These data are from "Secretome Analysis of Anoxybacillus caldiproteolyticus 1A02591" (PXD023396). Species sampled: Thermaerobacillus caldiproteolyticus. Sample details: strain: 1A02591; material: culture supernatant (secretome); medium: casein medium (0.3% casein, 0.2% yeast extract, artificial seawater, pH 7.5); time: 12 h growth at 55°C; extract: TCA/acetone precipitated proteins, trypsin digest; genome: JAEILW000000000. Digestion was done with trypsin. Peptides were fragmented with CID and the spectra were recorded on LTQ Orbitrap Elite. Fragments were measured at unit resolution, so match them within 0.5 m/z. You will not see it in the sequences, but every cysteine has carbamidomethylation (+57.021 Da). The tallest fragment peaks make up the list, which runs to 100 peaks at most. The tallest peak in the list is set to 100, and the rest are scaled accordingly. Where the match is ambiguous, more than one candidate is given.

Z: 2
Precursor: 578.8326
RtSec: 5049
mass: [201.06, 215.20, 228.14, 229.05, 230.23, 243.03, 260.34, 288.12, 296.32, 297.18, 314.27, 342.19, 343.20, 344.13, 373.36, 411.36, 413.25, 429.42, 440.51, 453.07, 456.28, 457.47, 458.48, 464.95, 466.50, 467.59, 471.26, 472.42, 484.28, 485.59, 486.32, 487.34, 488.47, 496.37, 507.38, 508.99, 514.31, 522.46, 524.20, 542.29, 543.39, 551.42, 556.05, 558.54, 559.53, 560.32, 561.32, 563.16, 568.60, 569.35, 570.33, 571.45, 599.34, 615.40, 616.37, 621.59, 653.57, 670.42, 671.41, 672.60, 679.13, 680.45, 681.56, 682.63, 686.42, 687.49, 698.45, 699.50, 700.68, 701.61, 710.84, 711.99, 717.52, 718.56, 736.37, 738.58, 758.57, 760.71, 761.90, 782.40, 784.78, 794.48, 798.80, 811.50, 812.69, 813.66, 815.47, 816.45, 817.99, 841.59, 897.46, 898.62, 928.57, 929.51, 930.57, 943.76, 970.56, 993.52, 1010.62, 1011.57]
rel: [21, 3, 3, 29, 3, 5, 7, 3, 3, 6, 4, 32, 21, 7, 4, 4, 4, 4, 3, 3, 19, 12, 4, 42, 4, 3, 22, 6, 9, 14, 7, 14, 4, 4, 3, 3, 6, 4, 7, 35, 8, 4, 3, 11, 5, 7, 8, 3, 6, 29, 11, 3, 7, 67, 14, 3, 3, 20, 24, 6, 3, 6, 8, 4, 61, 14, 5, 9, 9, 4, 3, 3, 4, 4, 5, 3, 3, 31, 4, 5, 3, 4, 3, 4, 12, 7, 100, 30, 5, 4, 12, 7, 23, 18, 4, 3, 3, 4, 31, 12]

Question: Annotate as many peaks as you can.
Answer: 201.06 (a2), 229.05 (b2), 260.34 (y2), 314.27 (a3), 342.19 (b3), 373.36 (y3), 464.95 (y9^2), 471.26 (b4), 472.42 (b4 isotope), 487.34 (y4), 488.47 (y4 isotope), 514.31 (a5), 524.20 (b5-18), 542.29 (b5), 543.39 (b5 isotope), 599.34 (b6), 615.40 (y6), 616.37 (y6 isotope), 670.42 (b7), 686.42 (y7), 687.49 (y7 isotope), 815.47 (y8), 816.45 (y8 isotope), 897.46 (b9), 898.62 (b9 isotope), 928.57 (y9), 993.52 (b10-17), 1010.62 (b10), 1011.57 (b10 isotope)

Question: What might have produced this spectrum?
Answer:
1. DLIEAGANIIK | 99%